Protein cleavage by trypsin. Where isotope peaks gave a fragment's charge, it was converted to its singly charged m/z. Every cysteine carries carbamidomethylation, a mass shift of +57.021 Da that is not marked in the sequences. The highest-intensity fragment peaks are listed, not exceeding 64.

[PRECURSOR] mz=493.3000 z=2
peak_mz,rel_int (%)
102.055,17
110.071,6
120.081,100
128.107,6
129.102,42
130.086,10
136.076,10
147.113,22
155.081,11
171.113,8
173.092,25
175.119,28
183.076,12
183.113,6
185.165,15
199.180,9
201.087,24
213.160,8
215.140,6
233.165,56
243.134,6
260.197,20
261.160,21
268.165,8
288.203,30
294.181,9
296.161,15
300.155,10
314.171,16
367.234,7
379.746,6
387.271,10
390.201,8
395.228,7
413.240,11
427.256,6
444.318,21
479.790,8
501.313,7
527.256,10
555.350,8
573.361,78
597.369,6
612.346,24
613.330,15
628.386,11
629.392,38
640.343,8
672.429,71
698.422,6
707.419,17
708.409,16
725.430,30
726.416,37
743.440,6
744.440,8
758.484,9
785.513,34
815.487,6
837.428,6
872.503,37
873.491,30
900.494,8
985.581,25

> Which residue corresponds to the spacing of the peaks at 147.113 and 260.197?
Difference 113.084, in line with leucine or isoleucine (L/I) (residue mass 113.084).

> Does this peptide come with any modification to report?
Negative.

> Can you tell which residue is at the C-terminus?
K, that is, lysine.

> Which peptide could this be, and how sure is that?
EALVEALLK, probability 99%

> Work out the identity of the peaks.
m/z 573.361: y5+
m/z 672.429: y6+
m/z 129.102: y1-H2O+
m/z 785.513: y7+
m/z 173.092: a2+
m/z 201.087: b2+
m/z 147.113: y1+
m/z 444.318: y4+
m/z 260.197: y2+
m/z 102.055: a1+
m/z 314.171: b3+
m/z 296.161: b3-H2O+
m/z 183.076: b2-H2O+
m/z 413.240: b4+
m/z 130.086: y1-NH3+
m/z 300.155: int(VEA)
m/z 555.350: y5-H2O+
m/z 395.228: b4-H2O+
m/z 427.256: int(EALL)

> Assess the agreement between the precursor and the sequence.
The m/z should be 493.3001 in theory, so the error is -0.1 ppm.

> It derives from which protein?
Protein RTF2 homolog (LOC104225685, A0A1U7WB21, Nicotiana sylvestris), residues 156 to 164; number of other genes with the same peptide: 2.